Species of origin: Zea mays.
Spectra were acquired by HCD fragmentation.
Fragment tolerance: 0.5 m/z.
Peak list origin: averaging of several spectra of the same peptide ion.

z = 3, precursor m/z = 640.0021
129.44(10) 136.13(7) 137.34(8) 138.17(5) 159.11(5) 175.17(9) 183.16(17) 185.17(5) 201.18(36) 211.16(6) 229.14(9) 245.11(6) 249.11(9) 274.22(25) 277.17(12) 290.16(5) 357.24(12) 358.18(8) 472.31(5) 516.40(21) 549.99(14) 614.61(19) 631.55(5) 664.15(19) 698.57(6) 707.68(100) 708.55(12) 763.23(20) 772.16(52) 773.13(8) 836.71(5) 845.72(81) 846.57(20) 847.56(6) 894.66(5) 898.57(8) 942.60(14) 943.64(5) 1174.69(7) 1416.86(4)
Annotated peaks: 707.68 (y(12)^2), 845.72 (y(14)^2), 772.16 (y(13)^2), 201.18 (a(2)), 274.22 (y(2)), 516.40 (y(4)), 763.23 (y(13)-18^2), 664.15 (y(11)^2), 614.61 (y(10)^2), 942.60 (y(8)), 549.99 (y(9)^2), 229.14 (b(2)), 175.17 (y(1)), 1174.69 (b(10)), 211.16 (b(2)-18), 698.57 (y(12)-18^2), 943.64 (y(8) M+1), 631.55 (y(5)), 836.71 (y(14)-18^2)
Proposed sequence: EVFESVERPTLDIEVR
Assignment confidence: 0.99
Elemental formula: C84H136N22O29 | Intensity explained: 72% | Backbone bonds with an ion: 12 of 15 | Order not shown by the fragments: E1-V2, P9-T10, I13-E14